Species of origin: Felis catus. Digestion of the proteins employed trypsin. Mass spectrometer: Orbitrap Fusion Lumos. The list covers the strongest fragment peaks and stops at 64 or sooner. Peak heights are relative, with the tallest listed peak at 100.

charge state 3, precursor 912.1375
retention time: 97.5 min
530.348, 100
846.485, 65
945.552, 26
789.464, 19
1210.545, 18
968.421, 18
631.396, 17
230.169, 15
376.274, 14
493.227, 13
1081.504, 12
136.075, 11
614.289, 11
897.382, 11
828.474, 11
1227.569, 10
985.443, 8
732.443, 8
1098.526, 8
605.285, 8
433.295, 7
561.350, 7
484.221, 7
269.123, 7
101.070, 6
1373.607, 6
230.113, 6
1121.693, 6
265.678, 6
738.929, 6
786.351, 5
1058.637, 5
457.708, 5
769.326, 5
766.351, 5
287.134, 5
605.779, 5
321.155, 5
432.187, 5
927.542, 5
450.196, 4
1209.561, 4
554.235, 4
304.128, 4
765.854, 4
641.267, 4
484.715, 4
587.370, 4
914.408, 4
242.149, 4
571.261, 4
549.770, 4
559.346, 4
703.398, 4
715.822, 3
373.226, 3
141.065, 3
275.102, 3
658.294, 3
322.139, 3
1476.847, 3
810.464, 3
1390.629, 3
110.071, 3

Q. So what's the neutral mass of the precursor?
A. It comes to 2733.391 Da, via (m/z − 1.00728) × 3.

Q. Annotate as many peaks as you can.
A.
y1	376.27
y2	433.30
y3	530.35
y3++	265.68
y4	631.40
y5	732.44
y6	789.46
y7	846.49
y8	945.55
y9	1058.64
b3	287.13
b5	571.26
b6	658.29
b7	786.35
b8	914.41
b8++	457.71
b9	985.44
b9++	493.23
b10	1098.53
b10++	549.77
b11	1227.57
b11++	614.29
b12	1390.63
y7-H2O	828.47
y8-H2O	927.54
b3-H2O	269.12
b5-NH3	554.24
b6-NH3	641.27
b7-NH3	769.33
b8-NH3	897.38
b9-NH3	968.42
b9-H2O++	484.22
b9-NH3++	484.72
b10-NH3	1081.50
b11-H2O	1209.56
b11-NH3	1210.55
b11-H2O++	605.29
b11-NH3++	605.78
b12-NH3	1373.61
b13-NH3++	715.82
b14-H2O++	765.85
a1	101.07
internal TQ	230.11
internal QL	242.15
internal YGT-H2O	304.13
internal YGT	322.14
internal YGTQ	450.20
Imm-H	110.07
Imm-Y	136.08
intact tag	230.17
b14-H2O++ M+1	766.35

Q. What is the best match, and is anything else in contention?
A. QGTFHSQQALEYGTQLVGGTTPGK[TMT6plex], 99%

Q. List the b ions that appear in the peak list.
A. b3, b5, b6, b7, b8, b9, b10, b11 and b12.